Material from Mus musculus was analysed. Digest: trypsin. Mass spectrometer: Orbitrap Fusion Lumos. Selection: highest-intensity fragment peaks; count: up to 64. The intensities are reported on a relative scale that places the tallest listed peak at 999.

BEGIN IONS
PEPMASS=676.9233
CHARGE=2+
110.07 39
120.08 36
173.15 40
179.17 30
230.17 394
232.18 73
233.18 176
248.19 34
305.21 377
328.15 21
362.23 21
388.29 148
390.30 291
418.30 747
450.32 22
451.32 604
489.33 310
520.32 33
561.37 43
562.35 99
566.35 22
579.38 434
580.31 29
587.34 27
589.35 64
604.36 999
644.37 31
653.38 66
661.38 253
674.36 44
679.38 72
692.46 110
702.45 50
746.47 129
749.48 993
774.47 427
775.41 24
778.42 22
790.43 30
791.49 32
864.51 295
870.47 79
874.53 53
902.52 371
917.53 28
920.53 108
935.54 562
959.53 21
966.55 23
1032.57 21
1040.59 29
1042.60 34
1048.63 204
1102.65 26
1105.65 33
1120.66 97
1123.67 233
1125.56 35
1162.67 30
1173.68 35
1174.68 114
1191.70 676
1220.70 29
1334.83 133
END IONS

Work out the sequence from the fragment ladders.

Neutral precursor mass: 1351.832 Da, from m/z 676.9233 at charge 2+.

y-ion series, C-terminus onward, starting at 19.018 (water plus a proton):
y1 451.32: +432.30 = K(+304.21)
y2 579.38: +128.06 = Q
y3 692.46: +113.08 = L/I
y4 749.48: +57.02 = G
y5 864.51: +115.03 = D
y6 935.54: +71.03 = A
Gap from the last y ion to MH+: 417.30 = L/I with the terminal +304.21

The b ladder begins at 1.007 (a proton) and is read from the N-terminus:
b1 418.30: +417.29 = L/I with the terminal +304.21
b2 489.33: +71.03 = A
b3 604.36: +115.03 = D
b4 661.38: +57.02 = G
b5 774.47: +113.09 = L/I
b6 902.52: +128.05 = Q
From the last b ion to the whole peptide (MH+ - H2O): 432.31 = K(+304.21)

Peptide: (tmtpro)-LADGLQK(tmtpro) | calculated mass: 1351.832 Da. The ladders do not distinguish L from I.

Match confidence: secure
Annotated peaks: 305.21: tag ion, 390.30: a1, 418.30: b1, 451.32: y1, 489.33: b2, 561.37: y2-H2O, 562.35: y2-NH3, 579.38: y2, 604.36: b3, 661.38: b4, 692.46: y3, 746.47: a5, 749.48: y4, 774.47: b5, 864.51: y5, 874.53: a6, 902.52: b6, 917.53: y6-H2O, 935.54: y6